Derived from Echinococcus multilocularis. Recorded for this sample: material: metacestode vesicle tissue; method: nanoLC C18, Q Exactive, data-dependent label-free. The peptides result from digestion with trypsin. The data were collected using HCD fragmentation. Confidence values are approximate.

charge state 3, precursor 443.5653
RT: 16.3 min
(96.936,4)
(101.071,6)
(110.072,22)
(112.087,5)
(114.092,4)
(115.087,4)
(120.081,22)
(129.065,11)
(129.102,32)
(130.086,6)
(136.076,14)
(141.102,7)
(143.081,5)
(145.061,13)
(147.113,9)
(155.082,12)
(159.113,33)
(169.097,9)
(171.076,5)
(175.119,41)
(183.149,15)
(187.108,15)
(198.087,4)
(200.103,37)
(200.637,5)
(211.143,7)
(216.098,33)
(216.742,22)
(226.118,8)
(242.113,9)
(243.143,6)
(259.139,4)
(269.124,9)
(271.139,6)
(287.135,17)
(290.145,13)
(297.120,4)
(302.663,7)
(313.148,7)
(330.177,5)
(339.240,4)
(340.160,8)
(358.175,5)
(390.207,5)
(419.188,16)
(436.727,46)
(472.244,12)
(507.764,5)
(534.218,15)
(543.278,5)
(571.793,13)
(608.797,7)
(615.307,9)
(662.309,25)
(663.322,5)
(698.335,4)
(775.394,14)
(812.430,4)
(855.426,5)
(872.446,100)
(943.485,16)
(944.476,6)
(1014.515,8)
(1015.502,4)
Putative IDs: {"VSGAAAPLKDEDR": "99%"}
Mods: none | Chemical formula: C55H93N17O21 | Monoisotopic mass: 1327.6732 Da | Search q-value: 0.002 | Protein match: NADH dehydrogenase [ubiquinone] flavoprotein 1, mitochondrial (EmuJ_000366000, A0A068XW09) | Residues: 28-40 | Organism: Echinococcus multilocularis | Precursor neutral mass: 1327.674 Da | Specificity: one end was not made by the enzyme
Assigned peaks: 101.071 = int GA-CO, 112.087 = imm. R-NH3, 115.087 = int AA-CO, 129.065 = int GA, 143.081 = int AA, 145.061 = int SG, 159.113 = a2, 169.097 = b2-H2O, 175.119 = y1, 183.149 = int PL-CO, 187.108 = b2, 198.087 = int SGA-H2O, 200.103 = int GAA, 211.143 = int PL, 216.098 = int SGA, 226.118 = b3-H2O, 271.139 = int GAAA, 287.135 = int SGAA, 290.145 = y2, 339.240 = int PLK, 419.188 = y3, 436.727 = y7++, 472.244 = y8++, 507.764 = y9++, 534.218 = y4, 543.278 = y10++, 571.793 = y11++, 615.307 = y12++, 662.309 = y5, 698.335 = int PLKDED, 775.394 = y6, 855.426 = y7-NH3, 872.446 = y7, 943.485 = y8, 1014.515 = y9